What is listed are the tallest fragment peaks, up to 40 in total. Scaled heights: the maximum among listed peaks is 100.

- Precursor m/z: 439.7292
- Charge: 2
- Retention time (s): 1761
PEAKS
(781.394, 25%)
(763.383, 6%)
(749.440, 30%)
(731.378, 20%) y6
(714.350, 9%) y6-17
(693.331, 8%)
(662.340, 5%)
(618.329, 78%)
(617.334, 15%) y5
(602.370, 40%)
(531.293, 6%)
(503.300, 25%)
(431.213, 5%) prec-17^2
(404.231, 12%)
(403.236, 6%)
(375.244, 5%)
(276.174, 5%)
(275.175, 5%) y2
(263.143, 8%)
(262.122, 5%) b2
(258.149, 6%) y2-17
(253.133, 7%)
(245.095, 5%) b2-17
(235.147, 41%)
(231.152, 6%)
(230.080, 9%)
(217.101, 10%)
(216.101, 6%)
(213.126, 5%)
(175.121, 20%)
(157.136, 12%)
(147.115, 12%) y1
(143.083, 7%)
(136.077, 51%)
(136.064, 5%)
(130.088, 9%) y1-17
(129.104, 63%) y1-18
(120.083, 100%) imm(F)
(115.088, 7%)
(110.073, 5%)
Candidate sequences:
- FNDNLQK	near certain
Modified residues: none; Molecular formula: C38H59N11O13; Precursor mass error: +16.4 ppm; Matched intensity: 36%; Bonds covered: 4 of 6; From protein: Hydrolase (KII88_04480, A0AB35FYV2); Location: 49-55; Taxon: Leuconostoc gelidum
Looks chimeric with: KFVVATGR (2+, m/z 439.27): 175.121 y1, 276.174 b2, 375.244 b3, 404.231 y4, 503.300 y5, 602.370 y6, 749.440 y7

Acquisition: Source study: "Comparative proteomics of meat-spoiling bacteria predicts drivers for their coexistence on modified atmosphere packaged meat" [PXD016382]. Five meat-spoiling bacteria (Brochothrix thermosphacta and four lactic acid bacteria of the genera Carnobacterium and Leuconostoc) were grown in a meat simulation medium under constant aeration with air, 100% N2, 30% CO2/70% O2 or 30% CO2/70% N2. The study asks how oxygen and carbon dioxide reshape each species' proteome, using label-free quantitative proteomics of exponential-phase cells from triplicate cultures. Sample conditions: material: bacterial cells; medium: meat simulation medium; time: exponential growth phase. The digestion used trypsin. Fragmentation: HCD; instrument: Q Exactive HF-X.